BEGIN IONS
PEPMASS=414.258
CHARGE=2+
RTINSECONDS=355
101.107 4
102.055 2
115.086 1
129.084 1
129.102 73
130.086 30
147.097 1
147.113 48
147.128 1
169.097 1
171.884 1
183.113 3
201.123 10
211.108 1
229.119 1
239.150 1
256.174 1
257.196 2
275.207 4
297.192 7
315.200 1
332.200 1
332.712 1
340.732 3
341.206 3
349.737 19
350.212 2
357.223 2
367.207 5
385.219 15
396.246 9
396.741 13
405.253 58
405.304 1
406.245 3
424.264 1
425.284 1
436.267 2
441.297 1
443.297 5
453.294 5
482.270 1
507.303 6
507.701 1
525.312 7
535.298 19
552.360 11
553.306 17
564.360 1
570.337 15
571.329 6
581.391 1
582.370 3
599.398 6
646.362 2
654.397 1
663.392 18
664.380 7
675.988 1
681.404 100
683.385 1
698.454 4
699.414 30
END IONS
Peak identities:
y1 +K 147.113
y2 +K 275.207
y4 +PA 443.297
y5 +R 599.398
y6(2+) +V 349.737
b2 +EV 229.119
b3 +R 385.219
b4 +P 482.270
b5 +A 553.306
b6 +K 681.404
b6(2+) 341.206
y1-H2O 129.102
y1-NH3 130.086
y2-H2O 257.196
y4-H2O 425.284
y5-NH3 582.370
b2-H2O 211.108
b3-H2O 367.207
b5-H2O 535.298
b6-H2O 663.392
b6-NH3 664.380
b6-H2O(2+) 332.200
a1 102.055
a2 201.123
a3 357.223
a5 525.312
parent-H2O(2+) 405.253
int(PA) 169.097
int(VR) 256.174
int(PAK) 297.192
int(VRPA) 424.264
int(RPAK) 453.294
immonium K 101.107
Possible sequences:
1. EVRPAKK, very strong, 99%
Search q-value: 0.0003 | Protein: Carboxyl transferase (Amuc_0201, B2UM96) | Species: Akkermansia muciniphila | Measured neutral mass: 826.501 Da

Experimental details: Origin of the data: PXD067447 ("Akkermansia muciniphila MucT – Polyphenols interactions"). The sample analysed here came from Akkermansia muciniphila ATCC BAA-835. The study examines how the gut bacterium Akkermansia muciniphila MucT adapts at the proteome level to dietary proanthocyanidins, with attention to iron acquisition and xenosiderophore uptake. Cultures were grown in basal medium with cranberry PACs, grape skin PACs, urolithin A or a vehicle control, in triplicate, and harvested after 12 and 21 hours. Sample conditions: strain: MucT (ATCC BAA-835); material: cells; medium: basal medium; treatment: vehicle control; time: 21 h. Proteolysis: trypsin. Fragmentation by HCD; spectra measured on Orbitrap Exploris 480.